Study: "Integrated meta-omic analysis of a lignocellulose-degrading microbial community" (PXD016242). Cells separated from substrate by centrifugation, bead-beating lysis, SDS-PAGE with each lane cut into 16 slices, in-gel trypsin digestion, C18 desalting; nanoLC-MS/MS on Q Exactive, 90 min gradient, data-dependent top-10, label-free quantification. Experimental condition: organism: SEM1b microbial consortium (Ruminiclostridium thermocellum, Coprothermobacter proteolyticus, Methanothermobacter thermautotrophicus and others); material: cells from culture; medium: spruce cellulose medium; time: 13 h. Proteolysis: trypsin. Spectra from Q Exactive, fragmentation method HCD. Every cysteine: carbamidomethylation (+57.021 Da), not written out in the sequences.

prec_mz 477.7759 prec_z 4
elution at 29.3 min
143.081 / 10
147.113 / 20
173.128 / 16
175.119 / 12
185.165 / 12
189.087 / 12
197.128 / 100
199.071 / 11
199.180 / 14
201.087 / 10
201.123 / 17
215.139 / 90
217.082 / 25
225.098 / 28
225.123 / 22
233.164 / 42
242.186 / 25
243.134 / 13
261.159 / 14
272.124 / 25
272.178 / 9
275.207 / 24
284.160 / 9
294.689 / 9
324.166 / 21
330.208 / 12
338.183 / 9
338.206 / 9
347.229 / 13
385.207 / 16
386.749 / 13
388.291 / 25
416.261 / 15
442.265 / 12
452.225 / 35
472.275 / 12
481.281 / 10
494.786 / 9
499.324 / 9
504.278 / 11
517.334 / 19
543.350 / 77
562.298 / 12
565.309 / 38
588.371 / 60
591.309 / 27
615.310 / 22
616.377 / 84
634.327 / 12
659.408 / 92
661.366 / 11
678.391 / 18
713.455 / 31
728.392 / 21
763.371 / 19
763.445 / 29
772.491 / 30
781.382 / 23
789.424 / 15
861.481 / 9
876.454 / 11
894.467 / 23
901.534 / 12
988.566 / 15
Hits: {"ELISHVQISEIAAELKK": "very high, 99%"}
PTMs: none | Molecular formula: C85H146N22O27 | Precursor error: +0.9 ppm | Matched intensity: 43% | Bonds covered: 10 of 16 | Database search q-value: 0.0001 | Protein: Stage 0 sporulation protein A homolog (Cthe_1805, A3DGE7) | Position in protein: 277-293
What each peak is:
143.081 / 10 unknown
147.113 / 20 y1
173.128 / 16 unknown
175.119 / 12 unknown
185.165 / 12 unknown
189.087 / 12 unknown
197.128 / 100 unknown
199.071 / 11 unknown
199.180 / 14 unknown
201.087 / 10 unknown
201.123 / 17 unknown
215.139 / 90 a2
217.082 / 25 unknown
225.098 / 28 unknown
225.123 / 22 b2-18
233.164 / 42 unknown
242.186 / 25 unknown
243.134 / 13 b2
261.159 / 14 unknown
272.124 / 25 int. AAE
272.178 / 9 unknown
275.207 / 24 y2
284.160 / 9 unknown
294.689 / 9 y5^2
324.166 / 21 int. SHV
330.208 / 12 y6^2
338.183 / 9 int. ISH
338.206 / 9 b3-18
347.229 / 13 unknown
385.207 / 16 int. EIAA
386.749 / 13 y7^2
388.291 / 25 y3
416.261 / 15 unknown
442.265 / 12 y8-18^2
452.225 / 35 int. SHVQ
472.275 / 12 unknown
481.281 / 10 unknown
494.786 / 9 y9^2
499.324 / 9 y4-18
504.278 / 11 b9^2
517.334 / 19 y4
543.350 / 77 unknown
562.298 / 12 b5-18
565.309 / 38 unknown
588.371 / 60 y5
591.309 / 27 unknown
615.310 / 22 unknown
616.377 / 84 unknown
634.327 / 12 unknown
659.408 / 92 y6
661.366 / 11 b6-18
678.391 / 18 unknown
713.455 / 31 unknown
728.392 / 21 unknown
763.371 / 19 unknown
763.445 / 29 unknown
772.491 / 30 y7
781.382 / 23 unknown
789.424 / 15 b7-18
861.481 / 9 unknown
876.454 / 11 unknown
894.467 / 23 unknown
901.534 / 12 y8
988.566 / 15 y9